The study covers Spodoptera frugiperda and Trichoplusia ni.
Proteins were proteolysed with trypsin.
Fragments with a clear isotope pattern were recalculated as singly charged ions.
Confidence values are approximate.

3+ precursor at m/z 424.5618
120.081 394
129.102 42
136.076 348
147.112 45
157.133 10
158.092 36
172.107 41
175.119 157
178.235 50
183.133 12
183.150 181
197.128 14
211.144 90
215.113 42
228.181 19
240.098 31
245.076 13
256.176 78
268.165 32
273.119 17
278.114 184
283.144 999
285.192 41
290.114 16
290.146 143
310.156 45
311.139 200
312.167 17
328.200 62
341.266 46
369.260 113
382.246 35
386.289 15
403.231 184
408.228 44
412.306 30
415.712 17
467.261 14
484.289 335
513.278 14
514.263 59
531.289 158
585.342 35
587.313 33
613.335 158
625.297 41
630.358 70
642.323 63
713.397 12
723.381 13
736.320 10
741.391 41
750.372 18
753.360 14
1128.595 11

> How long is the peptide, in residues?
A total of 10 residues.

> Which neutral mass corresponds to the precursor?
1270.664 Da = 3 × (m/z − 1.00728).

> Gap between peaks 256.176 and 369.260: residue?
The two peaks differ by 113.084; this matches leucine or isoleucine (L/I), residue mass 113.084.

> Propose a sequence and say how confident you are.
RVIDEQQIDR
Estimated confidence: 0.99

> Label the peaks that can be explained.
b2-NH3++: 120.081
y1-NH3+: 158.092
y1+: 175.119
a2+: 228.181
internal DE: 245.076
b2+: 256.176
y2-NH3+: 273.119
y2+: 290.146
a3+: 341.266
b3+: 369.260
y3+: 403.231
b4-NH3+: 467.261
b4+: 484.289
y4-H2O+: 513.278
y4-NH3+: 514.263
y4+: 531.289
b5+: 613.335
y5-NH3+: 642.323
a6+: 713.397
b6-H2O+: 723.381
b6+: 741.391

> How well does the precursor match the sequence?
The calculated m/z equals 424.5616; accordingly, the error equals +0.5 ppm.